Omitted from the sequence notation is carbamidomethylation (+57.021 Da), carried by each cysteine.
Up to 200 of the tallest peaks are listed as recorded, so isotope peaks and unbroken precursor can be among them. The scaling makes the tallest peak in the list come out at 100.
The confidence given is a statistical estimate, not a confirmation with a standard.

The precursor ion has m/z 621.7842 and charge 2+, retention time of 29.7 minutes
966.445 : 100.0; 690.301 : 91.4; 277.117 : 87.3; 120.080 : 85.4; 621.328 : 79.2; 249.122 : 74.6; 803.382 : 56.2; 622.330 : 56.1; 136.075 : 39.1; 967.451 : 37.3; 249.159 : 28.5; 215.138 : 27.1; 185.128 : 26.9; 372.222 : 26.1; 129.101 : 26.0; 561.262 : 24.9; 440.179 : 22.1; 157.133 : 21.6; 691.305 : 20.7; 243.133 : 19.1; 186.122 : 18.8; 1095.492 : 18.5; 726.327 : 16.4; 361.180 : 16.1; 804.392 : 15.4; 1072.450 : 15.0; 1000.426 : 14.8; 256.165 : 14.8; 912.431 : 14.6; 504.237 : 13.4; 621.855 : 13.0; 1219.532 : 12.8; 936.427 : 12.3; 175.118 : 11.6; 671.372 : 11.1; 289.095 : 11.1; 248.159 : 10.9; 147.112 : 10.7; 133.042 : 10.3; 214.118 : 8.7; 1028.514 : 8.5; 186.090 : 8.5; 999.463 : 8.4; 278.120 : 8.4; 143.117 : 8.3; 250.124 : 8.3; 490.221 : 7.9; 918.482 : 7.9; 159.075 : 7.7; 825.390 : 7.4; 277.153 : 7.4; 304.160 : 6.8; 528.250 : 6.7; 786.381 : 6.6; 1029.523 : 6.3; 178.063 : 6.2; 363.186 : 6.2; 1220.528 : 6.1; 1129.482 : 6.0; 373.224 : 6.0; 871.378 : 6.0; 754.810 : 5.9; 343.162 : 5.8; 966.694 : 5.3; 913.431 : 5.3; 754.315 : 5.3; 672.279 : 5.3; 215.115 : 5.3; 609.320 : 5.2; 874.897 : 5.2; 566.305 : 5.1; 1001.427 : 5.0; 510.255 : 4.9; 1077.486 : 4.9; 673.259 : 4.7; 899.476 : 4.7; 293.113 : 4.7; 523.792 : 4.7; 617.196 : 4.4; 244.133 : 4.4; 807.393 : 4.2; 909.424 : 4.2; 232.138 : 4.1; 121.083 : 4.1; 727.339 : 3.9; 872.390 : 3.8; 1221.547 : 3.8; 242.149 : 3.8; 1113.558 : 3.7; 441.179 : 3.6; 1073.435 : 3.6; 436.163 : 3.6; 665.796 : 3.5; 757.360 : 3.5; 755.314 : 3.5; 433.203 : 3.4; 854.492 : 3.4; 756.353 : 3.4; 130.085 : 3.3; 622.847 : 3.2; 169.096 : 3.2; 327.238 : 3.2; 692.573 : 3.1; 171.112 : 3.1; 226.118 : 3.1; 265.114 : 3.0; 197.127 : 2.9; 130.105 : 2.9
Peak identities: 147.112 (y1); 248.159 (y2); 363.186 (y3); 510.255 (y4); 609.320 (y5); 756.353 (y6); 871.378 (y7); 1000.426 (y8); 1129.482 (y9); 243.133 (b2); 129.101 (y1-H2O); 130.085 (y1-NH3); 936.427 (y8-CH4SO); 215.138 (a2); 120.080 (Imm-F); 121.083 (Imm-F+i); 130.105 (y1-H2O+i); 1001.427 (y8+i)
Suggested sequence: LEEDM(+15.99)VFDTK - firm, 99%
Mods: oxidation on M5
Elemental formula: C53H83N11O21S
Bonds covered: 9 of 9
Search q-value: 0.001
Source protein: UNC-45 (unc-45, G5EG62)
Protein positions: 376-385
Precursor neutral mass: 1241.554 Da
Residues the ladder does not order: none

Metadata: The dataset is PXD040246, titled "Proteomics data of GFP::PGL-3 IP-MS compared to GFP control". This sample is of Caenorhabditis elegans origin. Experimental condition: material: embryos; treatment: heat stress (26 °C); extract: GFP-Trap immunoprecipitation. Proteins were digested with trypsin. The instrument in this experiment was Orbitrap Exploris 480; ions were fragmented by HCD.